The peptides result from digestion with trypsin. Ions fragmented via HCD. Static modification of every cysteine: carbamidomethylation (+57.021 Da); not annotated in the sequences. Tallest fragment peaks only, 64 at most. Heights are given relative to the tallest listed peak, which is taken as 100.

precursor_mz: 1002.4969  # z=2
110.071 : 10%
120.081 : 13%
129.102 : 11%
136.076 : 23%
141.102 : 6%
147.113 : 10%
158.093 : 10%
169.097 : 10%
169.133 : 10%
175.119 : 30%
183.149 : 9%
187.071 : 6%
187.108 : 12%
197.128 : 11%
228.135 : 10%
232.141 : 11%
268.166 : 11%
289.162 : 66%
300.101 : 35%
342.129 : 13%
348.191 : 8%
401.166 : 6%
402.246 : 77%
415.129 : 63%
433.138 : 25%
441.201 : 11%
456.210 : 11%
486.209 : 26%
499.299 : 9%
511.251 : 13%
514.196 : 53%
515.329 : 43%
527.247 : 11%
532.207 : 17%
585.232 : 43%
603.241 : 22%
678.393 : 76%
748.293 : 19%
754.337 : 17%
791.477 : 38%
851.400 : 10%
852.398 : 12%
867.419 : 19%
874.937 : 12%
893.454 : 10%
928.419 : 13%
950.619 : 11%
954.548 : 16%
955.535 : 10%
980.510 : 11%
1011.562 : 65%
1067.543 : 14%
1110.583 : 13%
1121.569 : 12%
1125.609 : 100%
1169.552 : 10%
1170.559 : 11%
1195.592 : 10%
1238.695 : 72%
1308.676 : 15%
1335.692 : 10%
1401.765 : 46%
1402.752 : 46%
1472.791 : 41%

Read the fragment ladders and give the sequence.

Neutral precursor mass: 2002.979 Da, from m/z 1002.4969 at charge 2+.

Series: y; read from: C-terminus; start: water plus a proton (19.018):
y1 175.119: +156.101 = R
y2 232.141: +57.022 = G
y3 289.162: +57.021 = G
y4 402.246: +113.084 = L/I
y5 515.329: +113.083 = L/I
y6 678.393: +163.064 = Y
y7 791.477: +113.084 = L/I
y8 954.548: +163.071 = Y
y9 1011.562: +57.014 = G
y10 1125.609: +114.047 = N
y11 1238.695: +113.086 = L/I
y12 1401.765: +163.070 = Y
y13 1472.791: +71.026 = A
Taking the last y ion from MH+ leaves 531.20 = a stretch of undetermined residues

b series, N-terminal residue first, counted from a proton (1.007):
b ion 187.071: +186.064 = maybe W, or A + D, or E + G; order not shown
b ion 433.138: +246.067 = maybe D + M; order not shown
b ion 532.207: +99.069 = V
b ion 603.241: +71.034 = A

What the steps support is <gap 186.064><gap 246.067>VAYLNGYLYLLGGR; they leave the rest open. L = Leu or Ile.

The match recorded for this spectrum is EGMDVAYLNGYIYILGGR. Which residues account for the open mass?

186.064 = EG (calculated 186.064)
246.067 = MD (calculated 246.067)
Peptide mass: 2002.982 Da (calculated).

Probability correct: 0.99
Fragment annotation: 136.076 -> imm(Y); 158.093 -> y1-17; 175.119 -> y1; 187.071 -> b2; 228.135 -> internal LN; 232.141 -> y2; 289.162 -> y3; 300.101 -> b3-18; 348.191 -> internal AYL; 402.246 -> y4; 415.129 -> b4-18; 433.138 -> b4; 514.196 -> b5-18; 515.329 -> y5; 532.207 -> b5; 585.232 -> b6-18; 603.241 -> b6; 678.393 -> y6; 748.293 -> b7-18; 791.477 -> y7; 954.548 -> y8; 1011.562 -> y9; 1125.609 -> y10; 1238.695 -> y11; 1401.765 -> y12; 1472.791 -> y13